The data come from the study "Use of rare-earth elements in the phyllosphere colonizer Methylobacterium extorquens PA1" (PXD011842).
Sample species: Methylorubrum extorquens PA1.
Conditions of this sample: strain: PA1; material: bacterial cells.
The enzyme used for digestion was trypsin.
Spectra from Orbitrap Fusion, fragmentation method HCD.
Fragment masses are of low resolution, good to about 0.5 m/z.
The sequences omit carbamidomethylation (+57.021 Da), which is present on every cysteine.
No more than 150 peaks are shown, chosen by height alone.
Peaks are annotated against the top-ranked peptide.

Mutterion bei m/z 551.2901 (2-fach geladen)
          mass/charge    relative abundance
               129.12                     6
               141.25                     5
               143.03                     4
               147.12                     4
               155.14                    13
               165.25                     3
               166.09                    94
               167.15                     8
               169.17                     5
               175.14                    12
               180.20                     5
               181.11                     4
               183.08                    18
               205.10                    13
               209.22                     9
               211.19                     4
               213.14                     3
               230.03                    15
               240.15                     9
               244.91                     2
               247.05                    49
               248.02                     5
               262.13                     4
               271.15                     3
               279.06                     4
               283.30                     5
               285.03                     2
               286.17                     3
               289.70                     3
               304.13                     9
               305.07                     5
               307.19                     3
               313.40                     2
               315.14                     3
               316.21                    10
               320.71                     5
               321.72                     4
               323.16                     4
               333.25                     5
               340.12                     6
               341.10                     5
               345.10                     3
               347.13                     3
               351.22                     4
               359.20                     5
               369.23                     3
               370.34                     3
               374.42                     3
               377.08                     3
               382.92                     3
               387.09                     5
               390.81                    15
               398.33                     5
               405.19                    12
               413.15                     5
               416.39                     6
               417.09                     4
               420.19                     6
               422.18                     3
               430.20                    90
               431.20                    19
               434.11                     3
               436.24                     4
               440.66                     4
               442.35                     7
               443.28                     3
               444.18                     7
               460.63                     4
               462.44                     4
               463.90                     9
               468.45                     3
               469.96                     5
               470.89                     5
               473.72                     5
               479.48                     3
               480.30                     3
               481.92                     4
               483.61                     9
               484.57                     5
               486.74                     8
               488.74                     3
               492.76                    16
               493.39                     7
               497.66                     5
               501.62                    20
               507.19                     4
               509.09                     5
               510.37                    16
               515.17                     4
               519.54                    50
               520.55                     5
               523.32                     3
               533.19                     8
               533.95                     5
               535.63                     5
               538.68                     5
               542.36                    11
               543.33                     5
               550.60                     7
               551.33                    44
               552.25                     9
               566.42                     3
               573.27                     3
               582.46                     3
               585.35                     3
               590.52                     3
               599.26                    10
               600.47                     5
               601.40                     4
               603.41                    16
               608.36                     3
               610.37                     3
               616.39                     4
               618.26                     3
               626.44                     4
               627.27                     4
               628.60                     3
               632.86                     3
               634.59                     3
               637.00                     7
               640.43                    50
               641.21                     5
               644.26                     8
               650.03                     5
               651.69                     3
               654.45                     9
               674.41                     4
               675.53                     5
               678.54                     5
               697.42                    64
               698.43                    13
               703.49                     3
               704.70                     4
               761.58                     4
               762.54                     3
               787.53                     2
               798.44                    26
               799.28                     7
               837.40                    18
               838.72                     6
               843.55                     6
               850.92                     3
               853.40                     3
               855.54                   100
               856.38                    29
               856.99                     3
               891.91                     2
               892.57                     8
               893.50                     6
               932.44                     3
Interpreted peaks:
y1: 175.14
b2: 247.05
y2: 262.13
b3-H2O: 286.17
b3: 304.13
y3-NH3: 316.21
y3: 333.25
b4: 405.19
y4: 430.20
y4 M+1: 431.20
b5-H2O: 444.18
p-H2O 2+: 542.36
y6: 640.43
y7: 697.42
y7 M+1: 698.43
y8: 798.44
y8 M+1: 799.28
y9: 855.54
y9 M+1: 856.38
Ranking:
* VM[Oxidation]GTGPIPASR (99%)
Modified residues: oxidation on M2
Error: +0.7 ppm
Explained intensity: 37%
Bond coverage: 8 of 10
Neutral mass: 1100.566 Da
Stretches of unproven order: V1-M2, P6-I7